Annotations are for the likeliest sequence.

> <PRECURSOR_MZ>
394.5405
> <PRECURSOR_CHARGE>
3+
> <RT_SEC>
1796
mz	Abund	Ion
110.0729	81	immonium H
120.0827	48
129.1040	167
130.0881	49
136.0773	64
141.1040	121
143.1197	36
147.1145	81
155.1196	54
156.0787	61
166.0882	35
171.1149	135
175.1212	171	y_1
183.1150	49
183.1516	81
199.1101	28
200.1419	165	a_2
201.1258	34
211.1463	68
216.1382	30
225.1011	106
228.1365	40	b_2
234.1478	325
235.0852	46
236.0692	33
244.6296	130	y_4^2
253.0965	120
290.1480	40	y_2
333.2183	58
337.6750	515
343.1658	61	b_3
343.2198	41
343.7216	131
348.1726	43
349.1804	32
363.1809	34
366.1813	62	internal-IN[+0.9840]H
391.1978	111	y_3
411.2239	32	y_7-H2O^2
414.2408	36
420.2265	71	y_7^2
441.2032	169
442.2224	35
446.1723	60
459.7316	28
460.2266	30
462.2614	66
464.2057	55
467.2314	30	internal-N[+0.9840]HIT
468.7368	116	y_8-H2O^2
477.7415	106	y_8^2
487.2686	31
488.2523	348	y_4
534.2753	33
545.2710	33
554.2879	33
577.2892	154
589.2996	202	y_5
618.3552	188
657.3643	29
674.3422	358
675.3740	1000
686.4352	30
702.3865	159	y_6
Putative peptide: NIN[+0.9840]HITPTDR 98%
Elemental formula: C49H80N16O18; Intensity explained: 28%; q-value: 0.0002; Measured neutral mass: 1180.600 Da; Order not fixed by the main ion series: N1-I2

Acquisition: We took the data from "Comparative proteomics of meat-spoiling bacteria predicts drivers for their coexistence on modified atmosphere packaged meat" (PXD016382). Conditions of this sample: material: bacterial cells; medium: meat simulation medium; time: exponential growth phase. The protein sample was treated with trypsin for digestion. Precursors were fragmented using HCD; instrument: Q Exactive HF-X.